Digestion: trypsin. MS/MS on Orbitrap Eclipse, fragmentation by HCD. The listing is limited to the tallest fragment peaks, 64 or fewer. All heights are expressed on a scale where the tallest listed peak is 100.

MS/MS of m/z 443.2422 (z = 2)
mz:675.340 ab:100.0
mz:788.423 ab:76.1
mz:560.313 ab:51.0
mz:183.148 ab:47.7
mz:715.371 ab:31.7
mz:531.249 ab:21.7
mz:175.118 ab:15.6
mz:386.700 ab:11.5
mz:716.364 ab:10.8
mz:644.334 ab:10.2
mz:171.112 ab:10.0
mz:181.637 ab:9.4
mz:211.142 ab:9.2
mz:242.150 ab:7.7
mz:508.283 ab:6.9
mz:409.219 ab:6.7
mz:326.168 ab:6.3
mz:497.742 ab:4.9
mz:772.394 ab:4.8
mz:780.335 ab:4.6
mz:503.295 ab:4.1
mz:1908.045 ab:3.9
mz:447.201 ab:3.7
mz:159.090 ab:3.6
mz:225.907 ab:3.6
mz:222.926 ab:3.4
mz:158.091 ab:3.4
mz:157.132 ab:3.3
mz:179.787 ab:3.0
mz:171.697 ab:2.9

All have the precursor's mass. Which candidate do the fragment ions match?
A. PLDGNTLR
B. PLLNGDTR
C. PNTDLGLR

It's A: PLDGNTLR. Matched b and y ions per candidate: 7 for A, 4 for B and 2 for C.

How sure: 99%
Annotated peaks: 175.118 y1; 503.295 y4; 560.313 y5; 675.340 y6; 788.423 y7; 211.142 b2; 326.168 b3; 158.091 y1-17; 183.148 a2